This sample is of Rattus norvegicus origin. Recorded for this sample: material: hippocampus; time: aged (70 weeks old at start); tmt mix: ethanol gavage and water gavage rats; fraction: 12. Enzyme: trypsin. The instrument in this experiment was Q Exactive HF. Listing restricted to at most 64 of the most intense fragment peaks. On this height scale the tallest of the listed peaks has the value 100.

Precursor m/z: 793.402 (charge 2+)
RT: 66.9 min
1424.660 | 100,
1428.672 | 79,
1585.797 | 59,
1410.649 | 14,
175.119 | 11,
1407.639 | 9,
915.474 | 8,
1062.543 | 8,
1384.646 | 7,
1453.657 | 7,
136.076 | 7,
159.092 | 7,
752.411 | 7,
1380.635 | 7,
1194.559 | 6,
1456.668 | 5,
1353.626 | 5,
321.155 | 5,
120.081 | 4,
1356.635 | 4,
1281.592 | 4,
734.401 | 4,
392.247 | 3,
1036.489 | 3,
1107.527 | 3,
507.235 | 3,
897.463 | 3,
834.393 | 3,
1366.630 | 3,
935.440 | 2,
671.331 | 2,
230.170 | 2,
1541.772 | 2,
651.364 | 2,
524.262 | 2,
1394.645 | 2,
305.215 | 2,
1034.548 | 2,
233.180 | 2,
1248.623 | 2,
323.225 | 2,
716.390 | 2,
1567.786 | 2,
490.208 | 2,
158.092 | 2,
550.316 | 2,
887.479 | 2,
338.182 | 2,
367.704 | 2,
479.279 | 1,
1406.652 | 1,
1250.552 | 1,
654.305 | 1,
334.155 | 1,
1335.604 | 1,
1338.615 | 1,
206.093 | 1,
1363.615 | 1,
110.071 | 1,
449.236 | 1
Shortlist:
1) [TMTpro]-SSATTYFWYR, 0.99
Modifications: a TMTpro tag on the N-terminus
Chemical formula: C69[13C]7H105N15[15N]2O20
Theoretical neutral mass: 1584.7897 Da
Intensity explained: 38%
Cleavages seen: 9 of 9
Source protein: Sodium-dependent neutral amino acid transporter SLC6A17 (Slc6a17, P31662)
Position in protein: 199-208
Taxon: Rattus norvegicus
Fragment assignments: 175.119 y1 | 338.182 y2 | 524.262 y3 | 671.331 y4 | 834.393 y5 | 935.440 y6 | 1036.489 y7 | 1107.527 y8 | 1194.559 y9 | 392.247 b1 | 479.279 b2 | 550.316 b3 | 651.364 b4 | 752.411 b5 | 915.474 b6 | 1062.543 b7 | 1248.623 b8 | 158.092 y1-NH3 | 321.155 y2-NH3 | 507.235 y3-NH3 | 654.305 y4-NH3 | 734.401 b5-H2O | 897.463 b6-H2O | 887.479 a6 | 1034.548 a7 | 1585.797 parent | 120.081 immonium F | 136.076 immonium Y | 159.092 immonium W | 305.215 tag ion